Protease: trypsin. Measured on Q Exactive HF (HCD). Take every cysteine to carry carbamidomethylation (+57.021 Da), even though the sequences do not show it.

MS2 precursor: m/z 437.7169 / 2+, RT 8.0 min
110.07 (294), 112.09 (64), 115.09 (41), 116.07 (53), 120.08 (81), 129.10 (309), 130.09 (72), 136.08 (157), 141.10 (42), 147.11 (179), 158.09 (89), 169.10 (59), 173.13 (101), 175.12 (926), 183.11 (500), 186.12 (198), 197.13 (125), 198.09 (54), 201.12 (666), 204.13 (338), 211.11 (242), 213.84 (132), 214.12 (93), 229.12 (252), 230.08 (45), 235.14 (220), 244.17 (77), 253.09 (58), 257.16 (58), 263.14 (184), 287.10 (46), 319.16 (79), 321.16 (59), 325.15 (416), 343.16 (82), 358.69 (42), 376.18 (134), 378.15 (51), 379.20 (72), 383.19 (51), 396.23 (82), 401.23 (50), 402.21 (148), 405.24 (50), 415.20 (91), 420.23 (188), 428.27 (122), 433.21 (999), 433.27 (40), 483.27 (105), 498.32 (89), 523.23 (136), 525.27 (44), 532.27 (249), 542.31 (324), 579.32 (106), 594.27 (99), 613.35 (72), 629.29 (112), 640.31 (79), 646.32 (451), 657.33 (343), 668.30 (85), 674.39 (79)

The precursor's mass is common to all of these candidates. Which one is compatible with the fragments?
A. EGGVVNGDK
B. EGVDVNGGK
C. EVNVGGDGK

Answer: C, EVNVGGDGK. A count of matched b and y ions gives 5 for A, 2 for B and 9 for C.

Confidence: 0.99
Identified fragments:
- y1-H2O, 129.10
- y1-NH3, 130.09
- y1, 147.11
- y2-H2O, 186.12
- a2, 201.12
- y2, 204.13
- b2-H2O, 211.11
- int(VN), 214.12
- b2, 229.12
- int(GGD), 230.08
- int(GGDG), 287.10
- y3, 319.16
- b3-H2O, 325.15
- b3, 343.16
- y4, 376.18
- y5-H2O, 415.20
- y5, 433.21
- y6, 532.27
- y7-NH3, 629.29
- y7, 646.32